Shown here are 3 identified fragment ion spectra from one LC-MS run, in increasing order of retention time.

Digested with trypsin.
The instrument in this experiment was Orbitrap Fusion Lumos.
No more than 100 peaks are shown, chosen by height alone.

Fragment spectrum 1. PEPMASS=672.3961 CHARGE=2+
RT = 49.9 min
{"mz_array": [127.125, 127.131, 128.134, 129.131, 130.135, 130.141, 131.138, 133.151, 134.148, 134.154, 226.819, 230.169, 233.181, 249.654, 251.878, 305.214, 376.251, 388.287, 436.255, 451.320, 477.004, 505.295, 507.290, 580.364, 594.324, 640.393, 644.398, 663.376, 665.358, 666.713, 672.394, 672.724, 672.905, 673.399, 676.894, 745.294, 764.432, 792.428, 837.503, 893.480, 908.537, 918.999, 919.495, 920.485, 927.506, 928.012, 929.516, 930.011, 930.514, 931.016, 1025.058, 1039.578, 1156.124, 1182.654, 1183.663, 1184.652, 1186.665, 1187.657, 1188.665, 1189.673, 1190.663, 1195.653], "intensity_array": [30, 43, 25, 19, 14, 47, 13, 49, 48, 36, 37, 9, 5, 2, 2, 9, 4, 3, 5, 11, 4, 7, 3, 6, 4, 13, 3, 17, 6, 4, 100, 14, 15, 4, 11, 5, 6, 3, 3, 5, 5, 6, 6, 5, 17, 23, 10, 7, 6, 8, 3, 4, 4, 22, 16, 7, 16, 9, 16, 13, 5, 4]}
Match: [TMTpro]-MASAVEK[TMTpro] (99%)
Assignments: 451.320 y(1), 580.364 y(2), 837.503 y(5), 908.537 y(6), 436.255 b(1), 507.290 b(2), 594.324 b(3), 665.358 b(4), 764.432 b(5), 893.480 b(6), 672.394 parent^2, 305.214 intact tag, 127.125 reporter ion, 127.131 reporter ion, 128.134 reporter ion, 129.131 reporter ion, 130.135 reporter ion, 130.141 reporter ion, 131.138 reporter ion, 133.151 reporter ion, 134.148 reporter ion, 134.154 reporter ion

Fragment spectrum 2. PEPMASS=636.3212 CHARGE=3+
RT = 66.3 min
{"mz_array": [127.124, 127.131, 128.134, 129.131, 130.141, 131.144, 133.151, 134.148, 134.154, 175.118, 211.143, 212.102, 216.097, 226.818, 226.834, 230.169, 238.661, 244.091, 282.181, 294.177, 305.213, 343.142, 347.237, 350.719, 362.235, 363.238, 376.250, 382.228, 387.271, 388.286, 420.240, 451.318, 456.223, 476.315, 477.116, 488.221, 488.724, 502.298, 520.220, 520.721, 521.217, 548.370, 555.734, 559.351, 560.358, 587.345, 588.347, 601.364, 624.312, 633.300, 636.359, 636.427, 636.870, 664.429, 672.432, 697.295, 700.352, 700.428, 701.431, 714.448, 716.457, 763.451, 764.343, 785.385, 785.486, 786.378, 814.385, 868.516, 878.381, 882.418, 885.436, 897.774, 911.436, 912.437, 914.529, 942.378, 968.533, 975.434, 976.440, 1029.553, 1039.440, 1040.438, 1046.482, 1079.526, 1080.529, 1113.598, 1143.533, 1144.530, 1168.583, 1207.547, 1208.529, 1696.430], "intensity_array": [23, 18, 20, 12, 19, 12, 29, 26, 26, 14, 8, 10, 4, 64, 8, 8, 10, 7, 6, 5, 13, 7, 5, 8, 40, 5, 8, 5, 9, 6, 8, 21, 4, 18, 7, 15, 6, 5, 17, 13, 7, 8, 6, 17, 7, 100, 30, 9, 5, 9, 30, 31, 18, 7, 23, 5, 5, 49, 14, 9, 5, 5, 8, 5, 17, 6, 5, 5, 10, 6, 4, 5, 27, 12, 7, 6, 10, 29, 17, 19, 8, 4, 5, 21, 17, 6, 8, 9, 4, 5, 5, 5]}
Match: [TMTpro]-GPQLPAPNMLM[Oxidation]M[Oxidation]DR (85%) or [TMTpro]-GPQLPAPNM[Oxidation]LM[Oxidation]MDR (10%) or [TMTpro]-GPQLPAPNM[Oxidation]LMM[Oxidation]DR (5%)
Same sequence; the site is what is uncertain.
Assignments (best match): 175.118 y(1), 697.295 y(5), 942.378 y(7), 1039.440 y(8), 520.220 y(8)^2, 555.734 y(9)^2, 362.235 b(1), 587.345 b(3), 700.428 b(4), 868.516 b(6), 633.300 y(5)-CH4SO, 764.343 y(6)-CH4SO, 878.381 y(7)-CH4SO, 975.434 y(8)-CH4SO, 488.221 y(8)-CH4SO^2, 559.351 a(3), 672.432 a(4), 282.181 internal LPA, 343.142 internal PNM, 456.223 internal PNML, 624.312 internal PAPNML, 305.213 intact tag, 127.124 reporter ion, 127.131 reporter ion, 128.134 reporter ion, 129.131 reporter ion, 130.141 reporter ion, 131.144 reporter ion, 133.151 reporter ion, 134.148 reporter ion, 134.154 reporter ion, 363.238 b(1) iso1, 488.724 y(8)-CH4SO^2 iso1, 520.721 y(8)^2 iso1, 560.358 a(3) iso1, 588.347 b(3) iso1, 701.431 b(4) iso1, 976.440 y(8)-CH4SO iso1, 1040.438 y(8) iso1

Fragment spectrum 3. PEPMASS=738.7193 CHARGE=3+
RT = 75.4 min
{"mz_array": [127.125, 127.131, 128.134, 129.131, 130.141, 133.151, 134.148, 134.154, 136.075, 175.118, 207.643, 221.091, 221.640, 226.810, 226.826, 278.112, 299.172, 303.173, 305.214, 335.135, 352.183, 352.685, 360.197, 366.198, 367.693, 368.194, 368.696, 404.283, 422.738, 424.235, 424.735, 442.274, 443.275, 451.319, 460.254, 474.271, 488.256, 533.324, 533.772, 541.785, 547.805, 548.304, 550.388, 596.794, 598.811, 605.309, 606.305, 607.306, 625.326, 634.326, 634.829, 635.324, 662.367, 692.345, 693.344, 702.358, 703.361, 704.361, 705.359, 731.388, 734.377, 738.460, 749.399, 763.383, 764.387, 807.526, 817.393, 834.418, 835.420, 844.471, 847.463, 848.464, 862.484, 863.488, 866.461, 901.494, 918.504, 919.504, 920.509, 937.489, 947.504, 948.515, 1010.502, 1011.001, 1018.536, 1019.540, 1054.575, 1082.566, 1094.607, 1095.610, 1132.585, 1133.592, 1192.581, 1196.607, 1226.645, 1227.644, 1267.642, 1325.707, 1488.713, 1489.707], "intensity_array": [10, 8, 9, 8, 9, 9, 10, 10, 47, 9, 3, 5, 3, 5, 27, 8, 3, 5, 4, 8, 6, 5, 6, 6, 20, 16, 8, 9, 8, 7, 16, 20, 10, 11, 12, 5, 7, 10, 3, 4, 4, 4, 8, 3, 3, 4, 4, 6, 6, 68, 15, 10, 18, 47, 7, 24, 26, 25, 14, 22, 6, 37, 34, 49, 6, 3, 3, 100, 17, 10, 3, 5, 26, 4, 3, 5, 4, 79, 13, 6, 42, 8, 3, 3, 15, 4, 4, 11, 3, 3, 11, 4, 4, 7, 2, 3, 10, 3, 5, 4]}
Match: [TMTpro]-VEESLGYNAIAAGFQGQR (99%)
Assignments: 175.118 y(1), 303.173 y(2), 360.197 y(3), 488.256 y(4), 692.345 y(6), 763.383 y(7), 834.418 y(8), 947.504 y(9), 1018.536 y(10), 1132.585 y(11), 404.283 b(1), 533.324 b(2), 662.367 b(3), 749.399 b(4), 862.484 b(5), 919.504 b(6), 1082.566 b(7), 1196.607 b(8), 1267.642 b(9), 817.393 y(8)-NH3, 731.388 b(4)-H2O, 844.471 b(5)-H2O, 901.494 b(6)-H2O, 1054.575 a(7), 221.091 internal GY, 278.112 internal YN, 299.172 internal NAI, 335.135 internal GYN, 136.075 imm(Y), 305.214 intact tag, 127.125 reporter ion, 127.131 reporter ion, 128.134 reporter ion, 129.131 reporter ion, 130.141 reporter ion, 133.151 reporter ion, 134.148 reporter ion, 134.154 reporter ion, 693.344 y(6) iso1, 764.387 y(7) iso1, 835.420 y(8) iso1, 863.488 b(5) iso1, 920.509 b(6) iso1, 948.515 y(9) iso1, 1019.540 y(10) iso1, 1133.592 y(11) iso1
Likely co-fragmented peptide: [TMTpro]-HYEIVFMVHPDQSEQVPGMIER [z=4] - 605.309 y(5), 702.358 y(6), 734.377 b(3), 847.463 b(4)